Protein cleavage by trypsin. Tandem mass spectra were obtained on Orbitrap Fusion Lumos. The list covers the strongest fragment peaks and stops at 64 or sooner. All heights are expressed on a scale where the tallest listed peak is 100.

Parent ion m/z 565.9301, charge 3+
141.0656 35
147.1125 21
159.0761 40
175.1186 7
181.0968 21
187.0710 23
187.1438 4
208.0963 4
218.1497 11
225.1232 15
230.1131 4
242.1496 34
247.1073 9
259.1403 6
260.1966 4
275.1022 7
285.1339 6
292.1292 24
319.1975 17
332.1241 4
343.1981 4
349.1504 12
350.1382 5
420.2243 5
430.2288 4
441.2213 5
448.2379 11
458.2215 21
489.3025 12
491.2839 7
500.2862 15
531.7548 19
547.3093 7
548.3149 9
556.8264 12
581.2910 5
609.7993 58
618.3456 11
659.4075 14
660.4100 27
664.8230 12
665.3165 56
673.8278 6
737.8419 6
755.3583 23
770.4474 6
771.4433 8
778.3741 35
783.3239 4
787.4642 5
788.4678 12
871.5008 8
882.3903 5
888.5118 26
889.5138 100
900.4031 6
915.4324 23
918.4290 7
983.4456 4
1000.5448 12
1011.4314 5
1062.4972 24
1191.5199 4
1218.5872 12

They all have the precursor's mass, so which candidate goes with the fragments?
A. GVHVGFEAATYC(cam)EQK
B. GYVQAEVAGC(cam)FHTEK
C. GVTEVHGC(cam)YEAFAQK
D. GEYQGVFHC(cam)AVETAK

Best fit: D
Matching the b and y ions to the spectrum gives 1 for A, 1 for B, 1 for C and 18 for D.

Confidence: very strong, 99%
Ion assignments: y1 at 147.1125 | y2 at 218.1497 | y3 at 319.1975 | y4 at 448.2379 | y5 at 547.3093 | y6 at 618.3456 | y7 at 778.3741 | y8 at 915.4324 | y8(2+) at 458.2215 | y9 at 1062.4972 | y9(2+) at 531.7548 | y10(2+) at 581.2910 | y11 at 1218.5872 | y11(2+) at 609.7993 | y12(2+) at 673.8278 | y13(2+) at 755.3583 | b2 at 187.0710 | b3 at 350.1382 | y4-H2O at 430.2288 | y12-H2O(2+) at 664.8230 | y12-NH3(2+) at 665.3165 | b3-H2O at 332.1241 | b8-H2O at 900.4031 | a2 at 159.0761 | int. FH at 285.1339 | int. YQ at 292.1292 | int. YQG at 349.1504 | int. GVFH at 441.2213
Probably co-isolated: LQTQGLGTALK/2 at m/z 565.33, with b2 at 242.1496 | y2 at 260.1966 | b3 at 343.1981 | y5 at 489.3025 | y7 at 659.4075 | y8 at 787.4642 | y9 at 888.5118